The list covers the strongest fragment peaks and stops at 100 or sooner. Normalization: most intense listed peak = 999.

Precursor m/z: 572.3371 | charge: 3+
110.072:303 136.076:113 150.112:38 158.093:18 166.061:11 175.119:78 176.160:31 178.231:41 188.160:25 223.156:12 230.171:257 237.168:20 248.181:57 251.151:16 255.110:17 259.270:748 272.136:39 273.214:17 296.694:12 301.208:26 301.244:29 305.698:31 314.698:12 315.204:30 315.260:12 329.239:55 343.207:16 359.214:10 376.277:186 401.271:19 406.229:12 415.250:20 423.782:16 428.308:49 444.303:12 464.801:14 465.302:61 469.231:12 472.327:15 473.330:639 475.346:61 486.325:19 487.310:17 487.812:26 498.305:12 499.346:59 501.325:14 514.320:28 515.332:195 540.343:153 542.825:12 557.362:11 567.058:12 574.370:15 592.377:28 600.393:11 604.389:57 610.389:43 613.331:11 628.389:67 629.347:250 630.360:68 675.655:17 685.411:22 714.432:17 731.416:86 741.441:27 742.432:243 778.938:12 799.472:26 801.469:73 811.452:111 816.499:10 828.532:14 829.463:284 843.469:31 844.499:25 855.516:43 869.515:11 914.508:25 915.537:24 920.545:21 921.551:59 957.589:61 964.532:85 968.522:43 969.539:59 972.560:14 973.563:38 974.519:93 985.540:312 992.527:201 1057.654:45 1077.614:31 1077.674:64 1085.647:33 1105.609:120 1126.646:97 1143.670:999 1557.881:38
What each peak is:
- Imm-H, 110.072
- Imm-Y, 136.076
- intact tag, 230.171
- y2^2, 237.168
- a1, 301.244
- y3^2, 305.698
- b1, 329.239
- y1, 376.277
- b2, 428.308
- y2, 473.330
- b3, 499.346
- y3-18, 592.377
- a4, 600.393
- y3, 610.389
- b4, 628.389
- b5, 685.411
- a6, 714.432
- b6, 742.432
- a7, 801.469
- b7-18, 811.452
- b7, 829.463
- y5-17, 869.515
- a8, 964.532
- y6, 973.563
- b8-18, 974.519
- b8, 992.527
- a9, 1077.614
- b9, 1105.609
Candidate peptides:
* [+229.1629]-VVAEGGSYLHPK[+229.1629], probability 0.99
Modified residues: a TMT 6/10/11-plex tag on the N-terminus and a TMT 6/10/11-plex tag on K12
Theoretical neutral mass: 1713.9820 Da
Error: +4.4 ppm
Source protein: Transcriptional regulatory protein DegU (degU, P13800)
Location: 119-130
Taxon: Bacillus subtilis
Neutral mass: 1713.989 Da
Residues the ladder does not order: none

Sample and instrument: The sample was sourced from Bacillus subtilis PY79. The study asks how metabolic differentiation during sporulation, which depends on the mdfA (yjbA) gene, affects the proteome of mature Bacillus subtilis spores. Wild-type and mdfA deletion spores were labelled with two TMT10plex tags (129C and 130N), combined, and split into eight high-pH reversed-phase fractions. The proteins were cleaved with trypsin. MS instrument: Orbitrap Fusion.